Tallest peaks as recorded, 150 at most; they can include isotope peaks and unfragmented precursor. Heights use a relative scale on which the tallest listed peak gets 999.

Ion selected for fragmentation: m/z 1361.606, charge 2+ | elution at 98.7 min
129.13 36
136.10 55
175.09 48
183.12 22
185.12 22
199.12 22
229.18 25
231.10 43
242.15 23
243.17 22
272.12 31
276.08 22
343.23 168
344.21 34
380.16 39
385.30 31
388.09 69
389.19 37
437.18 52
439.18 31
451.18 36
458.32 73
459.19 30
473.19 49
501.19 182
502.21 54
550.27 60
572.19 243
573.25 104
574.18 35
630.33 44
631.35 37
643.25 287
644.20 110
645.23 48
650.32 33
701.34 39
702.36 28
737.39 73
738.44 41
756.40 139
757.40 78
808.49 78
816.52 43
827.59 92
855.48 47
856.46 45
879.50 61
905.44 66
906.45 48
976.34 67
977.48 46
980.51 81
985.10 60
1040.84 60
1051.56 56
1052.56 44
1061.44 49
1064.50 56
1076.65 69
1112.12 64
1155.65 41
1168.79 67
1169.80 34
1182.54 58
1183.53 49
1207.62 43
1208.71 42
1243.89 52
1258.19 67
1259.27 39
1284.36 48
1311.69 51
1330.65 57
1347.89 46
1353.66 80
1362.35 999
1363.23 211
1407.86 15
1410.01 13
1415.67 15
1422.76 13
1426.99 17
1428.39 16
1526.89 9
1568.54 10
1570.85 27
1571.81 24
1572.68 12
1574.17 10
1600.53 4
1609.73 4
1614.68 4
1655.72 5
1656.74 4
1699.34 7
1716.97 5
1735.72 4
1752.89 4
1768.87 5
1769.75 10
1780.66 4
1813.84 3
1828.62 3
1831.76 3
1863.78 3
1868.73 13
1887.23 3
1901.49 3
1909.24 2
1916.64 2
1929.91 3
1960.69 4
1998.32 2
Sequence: [Acetyl]-DDDIAALVVDNGSGMCKAGFAGDDAPR 0.99
Formula: C112H176N32O43S2
Calculated monoisotopic mass: 2721.2010 Da
Share of listed intensity explained: 37%
Bonds covered: 17 of 26
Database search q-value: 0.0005
From protein: Actin, cytoplasmic 1 (Actb, P60710)
Species: Mus musculus
Peak assignments:
| m/z | ion |
|---|---|
| 175.09 | y1 |
| 272.12 | y2 |
| 343.23 | y3 |
| 388.09 | b3 |
| 458.32 | y4 |
| 459.19 | y4 M+1 |
| 473.19 | a4 |
| 501.19 | b4 |
| 502.21 | b4 M+1 |
| 572.19 | b5 |
| 630.33 | y6 |
| 643.25 | b6 |
| 644.20 | b6 M+1 |
| 701.34 | y7 |
| 756.40 | b7 |
| 757.40 | b7 M+1 |
| 827.59 | y17 2+ |
| 855.48 | b8 |
| 905.44 | y9 |
| 906.45 | y9 M+1 |
| 976.34 | y10 |
| 977.48 | y10 M+1 |
| 1051.56 | b10-H2O |
| 1052.56 | b10-H2O M+1 |
| 1155.65 | a11 |
| 1183.53 | b11 |
| 1207.62 | y12 |

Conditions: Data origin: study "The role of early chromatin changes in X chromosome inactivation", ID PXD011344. The biological material was derived from Mus musculus. Sample details: strain: TX1072 female embryonic stem cell line or derived clone; material: embryonic stem cell nuclear extract; extract: anti-FLAG immunoprecipitation, on-bead digest. Digestion enzyme: trypsin. Fragmentation: HCD; instrument: Orbitrap Fusion. Fragments were measured at unit resolution, so match them within 0.5 m/z.